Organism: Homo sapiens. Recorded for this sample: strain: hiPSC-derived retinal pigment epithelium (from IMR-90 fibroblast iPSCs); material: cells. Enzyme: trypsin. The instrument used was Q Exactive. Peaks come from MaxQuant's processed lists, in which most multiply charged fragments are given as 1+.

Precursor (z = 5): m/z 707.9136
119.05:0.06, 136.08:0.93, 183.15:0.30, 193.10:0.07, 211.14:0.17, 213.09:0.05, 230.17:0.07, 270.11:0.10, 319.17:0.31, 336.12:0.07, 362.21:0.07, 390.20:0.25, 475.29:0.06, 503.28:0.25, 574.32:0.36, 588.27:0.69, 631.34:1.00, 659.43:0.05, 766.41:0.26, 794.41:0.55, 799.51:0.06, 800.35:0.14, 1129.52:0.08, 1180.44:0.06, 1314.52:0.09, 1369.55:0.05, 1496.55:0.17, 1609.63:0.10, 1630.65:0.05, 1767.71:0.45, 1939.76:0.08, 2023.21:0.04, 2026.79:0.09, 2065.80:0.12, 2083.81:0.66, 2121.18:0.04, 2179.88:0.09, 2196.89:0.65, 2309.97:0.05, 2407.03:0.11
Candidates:
1. (tmt)-C(cam)LAGYYGDPIIGSGDHC(cam)RPC(cam)PC(cam)PDGPDSGR 99%
Mods: a TMT 6/10/11-plex tag on the N-terminus, carbamidomethylation on C1, carbamidomethylation on C17, carbamidomethylation on C20 and carbamidomethylation on C22
Calculated mass: 3534.5376 Da
Share of listed intensity explained: 92%
Cleavages seen: 17 of 29
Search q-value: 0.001
Protein match: Laminin subunit beta-1 (LAMB1, P07942)
Species: Homo sapiens
Residues the ladder does not order: Y6-D8, G14-D15, C17-R18, P19-C22, P23-D24, G25-D27, S28-R30
Fragment matches:
* 319.17 = y3+
* 588.27 = y6+
* 800.35 = y8+
* 1314.52 = y12+
* 1630.65 = y14+
* 1767.71 = y15+
* 1939.76 = y17+
* 2026.79 = y18+
* 2083.81 = y19+
* 2196.89 = y20+
* 2309.97 = y21+
* 2407.03 = y22+
* 390.20 = b1+
* 503.28 = b2+
* 574.32 = b3+
* 631.34 = b4+
* 794.41 = b5+
* 1129.52 = b8+
* 2065.80 = y19-H2O+
* 2179.88 = y20-NH3+
* 362.21 = a1+
* 475.29 = a2+
* 766.41 = a5+
* 183.15 = PI-CO internal
* 211.14 = PI internal
* 213.09 = DP internal
* 270.11 = GDP internal
* 336.12 = YGD internal
* 136.08 = Y immonium
* 230.17 = intact tag